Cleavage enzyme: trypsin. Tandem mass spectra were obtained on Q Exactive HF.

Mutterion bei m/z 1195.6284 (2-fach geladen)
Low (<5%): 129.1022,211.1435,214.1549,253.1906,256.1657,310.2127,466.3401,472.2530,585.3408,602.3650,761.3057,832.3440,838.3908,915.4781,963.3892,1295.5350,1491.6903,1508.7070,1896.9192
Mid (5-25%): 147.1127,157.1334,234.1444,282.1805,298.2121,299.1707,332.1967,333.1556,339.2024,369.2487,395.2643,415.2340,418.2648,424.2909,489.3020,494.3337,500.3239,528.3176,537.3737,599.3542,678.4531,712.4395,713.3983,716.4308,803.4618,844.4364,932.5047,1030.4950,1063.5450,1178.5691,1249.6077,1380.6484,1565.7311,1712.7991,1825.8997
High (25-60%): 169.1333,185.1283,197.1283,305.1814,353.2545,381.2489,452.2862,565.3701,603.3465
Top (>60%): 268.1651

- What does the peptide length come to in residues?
  Length: 23 residues.

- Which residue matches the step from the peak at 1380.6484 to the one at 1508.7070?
  The residue mass of glutamine (Q) is 128.0586, which matches the gap of 128.0586.

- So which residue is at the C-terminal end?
  Lysine (K)

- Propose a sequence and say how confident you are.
  AIIPVAIFGQMADMESINAIASK, confident

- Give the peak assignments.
  147.1127 y1 +K, 234.1444 y2 +S, 305.1814 y3 +A, 418.2648 y4 +I, 489.3020 y5 +A, 603.3465 y6 +N, 716.4308 y7 +I, 803.4618 y8 +S, 932.5047 y9 +E, 1063.5450 y10 +M, 1178.5691 y11 +D, 1249.6077 y12 +A, 1380.6484 y13 +M, 1508.7070 y14 +Q, 1565.7311 y15 +G, 1712.7991 y16 +F, 1896.9192 y18 +AI, 185.1283 b2 +AI, 298.2121 b3 +I, 395.2643 b4 +P, 494.3337 b5 +V, 565.3701 b6 +A, 678.4531 b7 +I, 129.1022 y1-H2O, 585.3408 y6-H2O, 915.4781 y9-NH3, 1491.6903 y14-NH3, 157.1334 a2, 466.3401 a5, 537.3737 a6, 169.1333 int. PV-CO, 197.1283 int. PV, 211.1435 int. IP, 256.1657 int. AIA, 268.1651 int. PVA, 299.1707 int. INA, 310.2127 int. IPV, 332.1967 int. AIF, 333.1556 int. FGQ, 381.2489 int. IPVA, 528.3176 int. PVAIF

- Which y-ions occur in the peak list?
  y1, y2, y3, y4, y5, y6, y7, y8, y9, y10, y11, y12, y13, y14, y15, y16 and y18.

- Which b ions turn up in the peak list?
  b2, b3, b4, b5, b6 and b7.

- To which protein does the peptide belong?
  Aminotransferase (wlaK, A0AAI8MKR7), residues 125 to 147.